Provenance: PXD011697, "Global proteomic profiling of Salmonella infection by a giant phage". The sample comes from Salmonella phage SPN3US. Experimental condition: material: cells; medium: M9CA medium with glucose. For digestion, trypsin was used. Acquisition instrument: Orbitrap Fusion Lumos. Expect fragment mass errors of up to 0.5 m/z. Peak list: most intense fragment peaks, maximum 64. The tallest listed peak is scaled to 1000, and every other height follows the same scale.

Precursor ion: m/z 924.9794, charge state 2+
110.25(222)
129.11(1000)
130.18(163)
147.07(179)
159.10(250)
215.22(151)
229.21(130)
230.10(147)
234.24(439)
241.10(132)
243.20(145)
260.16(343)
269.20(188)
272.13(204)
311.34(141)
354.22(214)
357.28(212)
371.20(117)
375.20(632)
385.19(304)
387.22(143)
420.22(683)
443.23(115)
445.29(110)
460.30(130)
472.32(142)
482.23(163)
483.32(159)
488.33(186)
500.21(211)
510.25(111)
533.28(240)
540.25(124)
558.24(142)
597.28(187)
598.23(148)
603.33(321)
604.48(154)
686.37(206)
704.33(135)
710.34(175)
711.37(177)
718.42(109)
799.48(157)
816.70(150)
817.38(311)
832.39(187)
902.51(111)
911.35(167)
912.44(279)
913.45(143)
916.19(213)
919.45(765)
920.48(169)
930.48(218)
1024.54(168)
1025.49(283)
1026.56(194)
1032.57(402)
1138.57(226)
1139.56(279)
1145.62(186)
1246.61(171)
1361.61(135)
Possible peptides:
1. MKDIDTLISNNALWSK: secure
PTMs: none
Molecular formula: C81H133N21O26S
Calculated monoisotopic mass: 1847.9451 Da
Share of listed intensity explained: 57%
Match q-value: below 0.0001
Precursor neutral mass: 1847.944 Da
Order not fixed by the main ion series: M1-K2, N11-A12
Assignments:
- y1-H2O, 129.11
- y1, 147.07
- immonium W, 159.10
- y2, 234.24
- b2-NH3, 243.20
- b2, 260.16
- b3, 375.20
- y3, 420.22
- a4 or y8++, 460.30
- b4, 488.33
- y4, 533.28
- b5, 603.33
- b6-H2O, 686.37
- b6, 704.33
- y6, 718.42
- b7-H2O, 799.48
- b7, 817.38
- y7, 832.39
- a8 or y8-NH3, 902.51
- b8-H2O, 912.44
- p-H2O++, 916.19
- y8, 919.45
- y8 M+1, 920.48
- b8, 930.48
- y9, 1032.57
- y10, 1145.62
- y11, 1246.61
- y12, 1361.61